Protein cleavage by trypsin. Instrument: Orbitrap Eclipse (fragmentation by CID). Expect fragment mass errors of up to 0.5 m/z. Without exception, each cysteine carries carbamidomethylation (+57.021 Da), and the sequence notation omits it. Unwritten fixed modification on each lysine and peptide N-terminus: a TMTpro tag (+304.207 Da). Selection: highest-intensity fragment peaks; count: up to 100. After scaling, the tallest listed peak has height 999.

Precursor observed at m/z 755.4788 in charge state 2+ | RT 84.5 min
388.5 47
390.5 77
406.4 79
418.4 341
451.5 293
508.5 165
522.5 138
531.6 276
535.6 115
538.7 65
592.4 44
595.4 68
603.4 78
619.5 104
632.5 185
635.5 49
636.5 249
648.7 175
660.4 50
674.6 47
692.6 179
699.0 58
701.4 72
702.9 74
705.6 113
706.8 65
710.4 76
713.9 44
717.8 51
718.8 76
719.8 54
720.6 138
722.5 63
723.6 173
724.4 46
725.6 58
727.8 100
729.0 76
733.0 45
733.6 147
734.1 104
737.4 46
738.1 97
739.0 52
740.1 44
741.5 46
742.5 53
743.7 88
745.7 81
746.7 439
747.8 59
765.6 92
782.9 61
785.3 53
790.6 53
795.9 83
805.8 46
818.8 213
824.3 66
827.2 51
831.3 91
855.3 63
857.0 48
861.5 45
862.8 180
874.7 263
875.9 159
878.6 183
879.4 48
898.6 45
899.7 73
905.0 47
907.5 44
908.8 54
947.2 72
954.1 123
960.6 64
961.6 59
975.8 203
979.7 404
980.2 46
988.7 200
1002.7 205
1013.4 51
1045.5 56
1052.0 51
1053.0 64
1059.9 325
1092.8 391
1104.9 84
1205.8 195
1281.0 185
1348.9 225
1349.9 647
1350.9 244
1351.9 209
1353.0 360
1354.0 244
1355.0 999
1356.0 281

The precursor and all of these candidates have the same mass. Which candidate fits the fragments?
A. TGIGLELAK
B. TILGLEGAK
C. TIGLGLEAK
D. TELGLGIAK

D

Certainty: 98%
Assignments: y1 451.5, y2 522.5, y3 635.5, y4 692.6, y5 805.8, y7 975.8, y8 1104.9, b1 406.4, b2 535.6, b4 705.6, b5 818.8, b7 988.7, b8 1059.9, y4-H2O 674.6, precursor-H2O²⁺ 746.7